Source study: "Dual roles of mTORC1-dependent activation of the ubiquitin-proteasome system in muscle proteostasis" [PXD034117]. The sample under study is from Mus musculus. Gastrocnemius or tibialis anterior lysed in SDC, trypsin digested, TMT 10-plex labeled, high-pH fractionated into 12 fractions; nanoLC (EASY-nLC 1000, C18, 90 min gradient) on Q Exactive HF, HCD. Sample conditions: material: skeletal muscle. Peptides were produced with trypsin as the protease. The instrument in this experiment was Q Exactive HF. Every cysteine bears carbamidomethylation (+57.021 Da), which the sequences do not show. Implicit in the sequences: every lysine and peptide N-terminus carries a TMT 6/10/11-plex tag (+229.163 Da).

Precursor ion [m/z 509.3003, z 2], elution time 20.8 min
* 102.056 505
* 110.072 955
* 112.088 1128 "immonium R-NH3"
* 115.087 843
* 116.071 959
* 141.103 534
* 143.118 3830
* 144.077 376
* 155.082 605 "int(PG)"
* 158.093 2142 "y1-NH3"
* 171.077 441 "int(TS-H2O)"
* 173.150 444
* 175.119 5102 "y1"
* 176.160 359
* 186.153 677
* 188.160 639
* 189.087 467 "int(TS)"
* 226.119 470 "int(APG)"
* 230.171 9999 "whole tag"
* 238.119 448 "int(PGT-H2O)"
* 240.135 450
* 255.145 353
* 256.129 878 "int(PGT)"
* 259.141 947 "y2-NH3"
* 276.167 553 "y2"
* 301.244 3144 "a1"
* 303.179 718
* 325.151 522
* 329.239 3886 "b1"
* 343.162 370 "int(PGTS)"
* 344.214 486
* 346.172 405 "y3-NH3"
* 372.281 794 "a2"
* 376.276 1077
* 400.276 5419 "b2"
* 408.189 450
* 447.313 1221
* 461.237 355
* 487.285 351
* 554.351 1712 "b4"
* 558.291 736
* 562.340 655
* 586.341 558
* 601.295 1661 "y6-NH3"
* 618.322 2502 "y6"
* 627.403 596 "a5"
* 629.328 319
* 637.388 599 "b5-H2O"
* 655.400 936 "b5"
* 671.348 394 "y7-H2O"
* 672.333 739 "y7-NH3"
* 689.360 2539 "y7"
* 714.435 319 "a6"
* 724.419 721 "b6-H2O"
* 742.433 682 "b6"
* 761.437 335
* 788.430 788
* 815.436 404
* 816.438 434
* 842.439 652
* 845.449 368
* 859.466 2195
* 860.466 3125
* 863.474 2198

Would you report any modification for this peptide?
None to report.

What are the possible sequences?
  VAPGTSTR | 0.99